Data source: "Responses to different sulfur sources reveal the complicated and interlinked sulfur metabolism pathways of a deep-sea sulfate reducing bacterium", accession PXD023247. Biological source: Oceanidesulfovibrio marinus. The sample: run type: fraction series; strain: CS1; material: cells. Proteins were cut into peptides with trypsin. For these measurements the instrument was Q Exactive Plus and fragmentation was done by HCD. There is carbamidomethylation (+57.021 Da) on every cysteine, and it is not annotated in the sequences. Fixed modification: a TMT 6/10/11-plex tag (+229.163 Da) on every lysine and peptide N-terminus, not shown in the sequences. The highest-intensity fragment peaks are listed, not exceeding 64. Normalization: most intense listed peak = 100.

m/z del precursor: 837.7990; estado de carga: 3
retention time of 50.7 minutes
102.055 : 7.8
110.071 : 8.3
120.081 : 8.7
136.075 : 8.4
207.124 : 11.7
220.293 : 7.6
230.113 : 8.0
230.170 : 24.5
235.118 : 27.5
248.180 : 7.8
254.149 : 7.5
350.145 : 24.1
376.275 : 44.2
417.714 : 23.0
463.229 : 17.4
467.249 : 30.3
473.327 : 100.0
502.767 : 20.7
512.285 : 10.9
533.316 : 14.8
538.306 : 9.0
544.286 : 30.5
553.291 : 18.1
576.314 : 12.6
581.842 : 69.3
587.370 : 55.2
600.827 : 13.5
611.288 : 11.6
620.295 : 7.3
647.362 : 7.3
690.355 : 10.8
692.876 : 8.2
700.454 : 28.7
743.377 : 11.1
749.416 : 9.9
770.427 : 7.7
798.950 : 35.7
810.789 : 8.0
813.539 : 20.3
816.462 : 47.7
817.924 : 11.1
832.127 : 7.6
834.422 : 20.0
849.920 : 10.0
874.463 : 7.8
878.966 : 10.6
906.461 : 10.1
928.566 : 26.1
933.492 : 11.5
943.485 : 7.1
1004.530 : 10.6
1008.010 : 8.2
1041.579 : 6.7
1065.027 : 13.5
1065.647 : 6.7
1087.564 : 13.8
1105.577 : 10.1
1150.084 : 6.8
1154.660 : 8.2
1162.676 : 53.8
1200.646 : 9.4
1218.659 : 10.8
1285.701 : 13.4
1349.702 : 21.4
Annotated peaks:
473.327	y2
581.842	y8++
587.370	y3
1162.676	y8
816.462	prec-CH4SO+++
376.275	y1
700.454	y4
235.118	PH internal
928.566	y6
230.170	tag ion
350.145	PHD internal
1349.702	b10
813.539	y5
834.422	b5
463.229	PHDL internal
533.316	y7++
1087.564	b8-H2O
1285.701	b10-CH4SO
576.314	PHDLI internal
207.124	PH-CO internal
933.492	b6
690.355	PHDLIN internal
1218.659	b9
1004.530	b7
906.461	b14++
1105.577	b8
849.920	b13++
1200.646	b9-H2O
110.071	imm. H
1154.660	b9-CH4SO
102.055	imm. E
770.427	b5-CH4SO
832.127	prec-NH3+++
647.362	y9++
1041.579	b8-CH4SO
Assignment: M(ox)SLQEVATLMPHDLINPK, secure, 99%
Chemical formula: C105[13C]8H189N25[15N]2O32S2 | Precursor error: +4.3 ppm | Intensity explained: 68% | Cleavages seen: 13 of 17 | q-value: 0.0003 | Protein: DNA-directed RNA polymerase subunit beta (rpoB, A0ABX6NLD5) | Residues: 478-495 | Taxon: Oceanidesulfovibrio marinus | Measured neutral mass: 2510.375 Da | Order not shown by the fragments: M1-E5